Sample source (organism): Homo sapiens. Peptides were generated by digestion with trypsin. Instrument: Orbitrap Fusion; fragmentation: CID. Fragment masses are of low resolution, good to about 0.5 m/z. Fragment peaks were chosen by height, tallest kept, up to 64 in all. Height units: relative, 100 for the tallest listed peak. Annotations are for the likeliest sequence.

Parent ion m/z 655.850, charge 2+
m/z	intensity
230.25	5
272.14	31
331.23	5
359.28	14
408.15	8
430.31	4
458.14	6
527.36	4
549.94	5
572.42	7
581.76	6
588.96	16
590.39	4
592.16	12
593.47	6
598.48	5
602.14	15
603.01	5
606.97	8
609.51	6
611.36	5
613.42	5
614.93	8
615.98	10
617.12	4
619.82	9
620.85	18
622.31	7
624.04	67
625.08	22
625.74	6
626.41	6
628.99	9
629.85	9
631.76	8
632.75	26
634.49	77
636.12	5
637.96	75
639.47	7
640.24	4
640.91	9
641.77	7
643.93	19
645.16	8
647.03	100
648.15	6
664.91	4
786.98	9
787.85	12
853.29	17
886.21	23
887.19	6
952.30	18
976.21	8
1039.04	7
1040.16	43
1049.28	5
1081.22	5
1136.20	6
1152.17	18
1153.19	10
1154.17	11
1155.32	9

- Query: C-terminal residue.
  That is arginine (R).

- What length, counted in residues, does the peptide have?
  9 residues in total.

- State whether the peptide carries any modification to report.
  Yes, it is modified: a TMT 6/10/11-plex tag on the N-terminus.

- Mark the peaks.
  {"y7": 853.29, "y8 +V": 952.30, "b1 +[+229.1629]-E": 359.28, "b2 +V": 458.14, "b6": 886.21, "b7 +Y": 1049.28, "y3-17": 408.15, "a1": 331.23, "a2": 430.31, "prec-18^2+": 647.03, "b6 isotope": 887.19}

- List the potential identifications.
  [+229.1629]-EVNSQVYSR - high, 99%

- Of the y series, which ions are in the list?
  y7 and y8.

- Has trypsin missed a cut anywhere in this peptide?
  Missed cleavages: none.